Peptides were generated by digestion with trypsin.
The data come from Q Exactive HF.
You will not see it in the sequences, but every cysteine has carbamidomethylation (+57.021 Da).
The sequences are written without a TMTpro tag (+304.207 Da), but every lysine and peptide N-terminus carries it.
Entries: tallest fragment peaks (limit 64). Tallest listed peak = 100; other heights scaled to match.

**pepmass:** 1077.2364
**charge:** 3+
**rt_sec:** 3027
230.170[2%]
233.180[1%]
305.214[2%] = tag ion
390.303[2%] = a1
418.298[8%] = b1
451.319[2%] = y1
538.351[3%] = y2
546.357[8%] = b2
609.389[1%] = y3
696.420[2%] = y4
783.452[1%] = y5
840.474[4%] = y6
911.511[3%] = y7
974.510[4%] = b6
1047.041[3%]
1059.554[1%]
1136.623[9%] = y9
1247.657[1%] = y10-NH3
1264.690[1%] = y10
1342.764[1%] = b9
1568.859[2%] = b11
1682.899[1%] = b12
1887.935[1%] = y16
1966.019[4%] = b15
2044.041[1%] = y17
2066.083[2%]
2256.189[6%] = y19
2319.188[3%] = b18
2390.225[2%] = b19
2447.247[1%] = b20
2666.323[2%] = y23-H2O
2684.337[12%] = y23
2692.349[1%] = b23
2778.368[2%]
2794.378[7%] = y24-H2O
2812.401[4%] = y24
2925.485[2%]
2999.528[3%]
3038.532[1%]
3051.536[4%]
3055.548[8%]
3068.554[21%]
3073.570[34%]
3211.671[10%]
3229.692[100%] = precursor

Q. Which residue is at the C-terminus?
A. Lysine (K)

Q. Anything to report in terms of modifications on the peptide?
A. No, there is none to report.

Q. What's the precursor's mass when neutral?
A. 3228.687 Da, from (m/z − 1.00728) × 3.

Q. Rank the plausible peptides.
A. IQPSEDIVRPENGPEQPQAGSSASK (99%)

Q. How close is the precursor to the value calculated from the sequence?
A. The m/z calculates to 1077.2363, so the error is +0.1 ppm.